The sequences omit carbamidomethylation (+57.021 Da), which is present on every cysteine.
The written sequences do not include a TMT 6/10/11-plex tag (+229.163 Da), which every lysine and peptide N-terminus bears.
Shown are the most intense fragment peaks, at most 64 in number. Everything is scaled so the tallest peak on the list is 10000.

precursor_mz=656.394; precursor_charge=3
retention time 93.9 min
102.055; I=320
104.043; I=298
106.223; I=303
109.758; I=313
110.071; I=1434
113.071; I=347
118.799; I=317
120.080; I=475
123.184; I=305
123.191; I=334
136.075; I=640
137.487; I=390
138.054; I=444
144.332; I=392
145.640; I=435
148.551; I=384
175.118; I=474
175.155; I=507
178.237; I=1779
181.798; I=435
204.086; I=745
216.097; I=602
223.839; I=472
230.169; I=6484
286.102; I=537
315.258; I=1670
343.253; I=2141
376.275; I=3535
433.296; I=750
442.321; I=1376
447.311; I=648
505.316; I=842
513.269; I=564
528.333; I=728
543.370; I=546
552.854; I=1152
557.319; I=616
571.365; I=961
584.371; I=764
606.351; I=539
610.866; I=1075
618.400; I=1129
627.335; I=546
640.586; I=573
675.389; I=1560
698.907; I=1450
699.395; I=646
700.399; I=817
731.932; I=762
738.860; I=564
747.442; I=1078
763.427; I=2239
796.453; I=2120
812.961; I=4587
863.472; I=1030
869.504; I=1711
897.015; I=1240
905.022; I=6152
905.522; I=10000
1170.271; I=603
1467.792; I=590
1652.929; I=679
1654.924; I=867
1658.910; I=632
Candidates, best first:
#1 IVEYEKELEK, 99%
Modified residues: only the fixed ones
Molecular formula: C82[13C]12H154N15[15N]3O26
Matched intensity: 47%
Backbone bonds with an ion: 8 of 9
Protein match: ATP synthase peripheral stalk subunit d, mitochondrial (ATP5PD, A0ABI8AL43)
Taxon: Felis catus
Neutral mass: 1966.160 Da
Order not shown by the fragments: Y4-E5
Fragment annotation:
376.275  y1
505.316  y2
618.400  y3
747.442  y4
552.854  y5++
698.907  y7++
763.427  y8++
812.961  y9++
343.253  b1
442.321  b2
571.365  b3
863.472  b5
610.866  b6++
675.389  b7++
731.932  b8++
796.453  b9++
315.258  a1
543.370  a3
102.055  immonium E
136.075  immonium Y
230.169  cleaved tag

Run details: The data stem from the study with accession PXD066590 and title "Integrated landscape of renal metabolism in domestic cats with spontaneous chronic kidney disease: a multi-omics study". Sample species: Felis catus. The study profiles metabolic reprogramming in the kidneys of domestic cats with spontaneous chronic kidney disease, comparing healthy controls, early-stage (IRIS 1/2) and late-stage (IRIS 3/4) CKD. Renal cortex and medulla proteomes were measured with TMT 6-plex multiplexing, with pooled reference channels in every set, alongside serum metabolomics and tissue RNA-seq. The digesting enzyme was trypsin. The instrument was Orbitrap Fusion Lumos.